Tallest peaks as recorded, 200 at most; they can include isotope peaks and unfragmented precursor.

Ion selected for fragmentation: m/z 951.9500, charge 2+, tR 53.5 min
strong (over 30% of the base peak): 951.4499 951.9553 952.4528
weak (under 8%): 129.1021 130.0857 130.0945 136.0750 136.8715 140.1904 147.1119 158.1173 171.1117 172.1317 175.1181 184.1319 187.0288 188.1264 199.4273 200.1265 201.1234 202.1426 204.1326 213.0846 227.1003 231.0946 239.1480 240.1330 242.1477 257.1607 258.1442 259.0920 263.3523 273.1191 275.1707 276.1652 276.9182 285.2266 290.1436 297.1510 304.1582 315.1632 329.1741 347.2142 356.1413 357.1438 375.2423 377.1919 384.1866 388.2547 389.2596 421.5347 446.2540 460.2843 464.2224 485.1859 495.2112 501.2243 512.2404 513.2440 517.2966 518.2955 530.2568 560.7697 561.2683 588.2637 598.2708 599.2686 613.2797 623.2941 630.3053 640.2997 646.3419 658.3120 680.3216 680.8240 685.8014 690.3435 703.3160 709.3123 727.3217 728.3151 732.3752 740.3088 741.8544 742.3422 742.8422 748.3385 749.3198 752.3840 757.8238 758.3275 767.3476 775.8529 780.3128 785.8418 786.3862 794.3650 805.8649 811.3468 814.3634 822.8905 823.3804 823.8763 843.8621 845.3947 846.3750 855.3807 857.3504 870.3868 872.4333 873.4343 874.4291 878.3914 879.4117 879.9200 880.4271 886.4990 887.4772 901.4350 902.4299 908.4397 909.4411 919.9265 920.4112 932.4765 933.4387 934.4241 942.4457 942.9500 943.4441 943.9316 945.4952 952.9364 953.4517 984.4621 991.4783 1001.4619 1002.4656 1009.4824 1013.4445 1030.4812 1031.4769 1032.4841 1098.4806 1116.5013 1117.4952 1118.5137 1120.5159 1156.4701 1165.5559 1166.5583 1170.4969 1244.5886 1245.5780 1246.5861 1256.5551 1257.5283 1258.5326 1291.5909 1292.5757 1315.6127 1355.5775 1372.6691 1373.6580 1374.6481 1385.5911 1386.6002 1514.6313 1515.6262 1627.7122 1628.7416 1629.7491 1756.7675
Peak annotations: 147.1119 (y1) | 275.1707 (y2) | 388.2547 (y3) | 517.2966 (y4) | 646.3419 (y5) | 872.4333 (y7) | 1001.4619 (y8) | 1116.5013 (y9) | 1244.5886 (y10) | 1315.6127 (y11) | 1372.6691 (y12) | 794.3650 (y14++) | 822.8905 (y15++) | 879.4117 (y16++) | 258.1442 (b3) | 315.1632 (b4) | 530.2568 (b6) | 658.3120 (b8) | 901.4350 (b10) | 1030.4812 (b11) | 1256.5551 (b13) | 1385.5911 (b14) | 1514.6313 (b15) | 757.8238 (b15++) | 1627.7122 (b16) | 814.3634 (b16++) | 878.3914 (b17++) | 129.1021 (y1-H2O) | 130.0857 (y1-NH3) | 257.1607 (y2-H2O) | 984.4621 (y8-NH3) | 1098.4806 (y9-H2O) | 741.8544 (y13-H2O++) | 742.3422 (y13-NH3++) | 240.1330 (b3-H2O) | 297.1510 (b4-H2O) | 384.1866 (b5-H2O) | 512.2404 (b6-H2O) | 640.2997 (b8-H2O) | 1013.4445 (b11-NH3) | 749.3198 (b15-NH3++) | 805.8649 (b16-NH3++) | 873.4343 (a10) | 942.4457 (parent-H2O++) | 942.9500 (parent-NH3++) | 951.4499 (parent++) | 171.1117 (LG internal) | 201.1234 (SL internal) | 227.1003 (EP internal) | 231.0946 (EE-CO internal) | 242.1477 (LQ internal) | 259.0920 (EE internal) | 273.1191 (GSQ internal) | 356.1413 (EPE internal) | 485.1859 (EPEE internal) | 598.2708 (PEEEL internal) | 357.1438 (EPE internal M+1) | 389.2596 (y3 M+1) | 513.2440 (b6-H2O M+1) | 518.2955 (y4 M+1) | 599.2686 (PEEEL internal M+1) | 742.8422 (y13-NH3++ M+1) | 758.3275 (b15++ M+1) | 879.9200 (y16++ M+1) | 880.4271 (y16++ M+2) | 943.4441 (parent-NH3++ M+1) | 951.9553 (parent++ M+1) | 952.4528 (parent++ M+2) | 1002.4656 (y8 M+1) | 1031.4769 (b11 M+1) | 1032.4841 (b11 M+2) | 1117.4952 (y9 M+1) | 1386.6002 (b14 M+1) | 1515.6262 (b15 M+1)
Rank 1: GSLGSQGAKDEPEEELQK selected as M+1 (confidence 0.90)
Modified residues: none
Explained intensity: 76%
Precursor neutral mass: 1901.885 Da (M+1 peak)

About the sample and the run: Species sampled: Homo sapiens. Conditions of this sample: run type: fraction series; strain: HEK293; material: cells; dose: 250 µg peptide; fraction: 02. Digestion protease: trypsin. Fragment ions were generated by HCD.